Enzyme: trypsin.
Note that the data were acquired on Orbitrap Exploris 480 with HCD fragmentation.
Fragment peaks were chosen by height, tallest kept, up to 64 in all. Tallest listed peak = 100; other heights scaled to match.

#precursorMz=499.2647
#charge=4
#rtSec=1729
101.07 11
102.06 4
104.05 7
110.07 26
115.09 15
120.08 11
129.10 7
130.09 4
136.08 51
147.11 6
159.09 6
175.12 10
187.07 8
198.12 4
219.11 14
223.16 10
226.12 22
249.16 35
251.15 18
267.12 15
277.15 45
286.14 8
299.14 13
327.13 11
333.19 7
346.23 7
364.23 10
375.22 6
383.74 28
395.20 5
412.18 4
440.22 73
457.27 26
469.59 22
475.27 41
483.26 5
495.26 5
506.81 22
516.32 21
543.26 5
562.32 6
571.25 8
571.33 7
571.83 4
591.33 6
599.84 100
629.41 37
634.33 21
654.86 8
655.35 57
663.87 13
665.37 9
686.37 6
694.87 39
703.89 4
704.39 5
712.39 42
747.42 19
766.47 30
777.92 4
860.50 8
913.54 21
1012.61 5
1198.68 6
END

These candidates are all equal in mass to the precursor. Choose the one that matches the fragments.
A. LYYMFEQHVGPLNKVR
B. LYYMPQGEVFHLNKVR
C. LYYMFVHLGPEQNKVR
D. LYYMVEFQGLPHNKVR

(B)
Ion types: b and y; matched: 9 for A, 17 for B, 8 for C and 8 for D.

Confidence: almost certain, 99%
Labelled peaks:
ion	m/z
y10++	599.84
b3	440.22
y11-NH3++	655.35
imm. Y	136.08
b2	277.15
y12++	712.39
y12+++	475.27
y5	629.41
a2	249.16
y6	766.47
y6++	383.74
y7++	457.27
imm. H	110.07
y8++	506.81
int. PQ	226.12
y4	516.32
y7	913.54
int. HL	251.15
int. YY-CO	299.14
y11++	663.87
imm. F	120.08
imm. Q	101.07
int. YY	327.13
int. HL-CO	223.16
y1	175.12
int. GEV	286.14
int. GE	187.07
y11-H2O++	654.86
b4	571.25
imm. M	104.05
y9-H2O++	562.32
y6-NH3++	375.22
y10-NH3++	591.33
y8	1012.61
a4	543.26
y13++	777.92
int. PQ-CO	198.12
imm. E	102.06
int. PQGE	412.18